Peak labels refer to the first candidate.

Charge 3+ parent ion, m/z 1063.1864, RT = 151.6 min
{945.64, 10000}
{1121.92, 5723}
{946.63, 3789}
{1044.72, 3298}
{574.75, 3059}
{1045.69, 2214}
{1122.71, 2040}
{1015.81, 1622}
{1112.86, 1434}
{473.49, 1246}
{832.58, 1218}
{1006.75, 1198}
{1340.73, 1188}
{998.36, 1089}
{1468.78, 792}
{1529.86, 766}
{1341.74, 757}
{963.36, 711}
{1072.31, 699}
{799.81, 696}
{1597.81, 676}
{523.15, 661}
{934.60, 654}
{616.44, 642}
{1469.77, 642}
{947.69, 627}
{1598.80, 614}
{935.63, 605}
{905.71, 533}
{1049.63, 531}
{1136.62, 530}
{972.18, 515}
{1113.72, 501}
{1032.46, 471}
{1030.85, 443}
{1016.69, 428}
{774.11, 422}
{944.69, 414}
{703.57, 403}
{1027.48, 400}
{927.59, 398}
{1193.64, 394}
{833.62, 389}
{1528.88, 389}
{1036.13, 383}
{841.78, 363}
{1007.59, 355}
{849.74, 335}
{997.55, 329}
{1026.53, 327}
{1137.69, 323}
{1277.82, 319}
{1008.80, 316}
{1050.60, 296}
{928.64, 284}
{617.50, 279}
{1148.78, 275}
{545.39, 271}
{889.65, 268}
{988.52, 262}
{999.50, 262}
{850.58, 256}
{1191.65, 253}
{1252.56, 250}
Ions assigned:
| m/z | ion |
|---|---|
| 945.64 | y6 |
| 473.49 | y6++ |
| 1044.72 | y7 +V |
| 997.55 | y15++ |
| 545.39 | b3 +[TMT6plex]-LTT |
| 703.57 | b5 +AS |
| 832.58 | b6 +E |
| 889.65 | b7 +G |
| 1049.63 | b8 +C[Carbamidomethyl] |
| 1136.62 | b9 +S |
| 1193.64 | b10 +G |
| 1340.73 | b11 +F |
| 1468.78 | b12 +Q |
| 1597.81 | b13 +E |
| 972.18 | b16++ +TED |
| 1015.81 | b17++ +S |
| 1121.92 | b19++ +IV |
| 927.59 | y6-H2O |
| 1006.75 | b17-H2O++ |
| 1112.86 | b19-H2O++ |
| 833.62 | b6 M+1 |
| 946.63 | y6 M+1 |
| 1045.69 | y7 M+1 |
| 1050.60 | b8 M+1 |
| 1137.69 | b9 M+1 |
| 1469.77 | b12 M+1 |
| 1598.80 | b13 M+1 |
ID: [TMT6plex]-LTTASEGC[Carbamidomethyl]SGFQETEDSIVPNTQEK[TMT6plex] picked at isotope +1
Match probability: 80%
Not ruled out: [TMT6plex]-LTTASEGC[Carbamidomethyl]SGFQ[Deamidated]ETEDSIVPNTQEK[TMT6plex] - 10%
Protein match: A-kinase anchor protein SPHKAP (Sphkap, Q6NSW3) | Protein positions: 847-871 | Organism: Mus musculus

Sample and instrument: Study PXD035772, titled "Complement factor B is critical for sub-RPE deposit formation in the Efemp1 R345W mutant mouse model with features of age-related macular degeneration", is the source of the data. Sample organism: Mus musculus. Proteins were proteolysed with trypsin. Instrument = Orbitrap Fusion Lumos; fragmentation = CID. Low-resolution MS/MS; allow 0.5 m/z on fragment masses.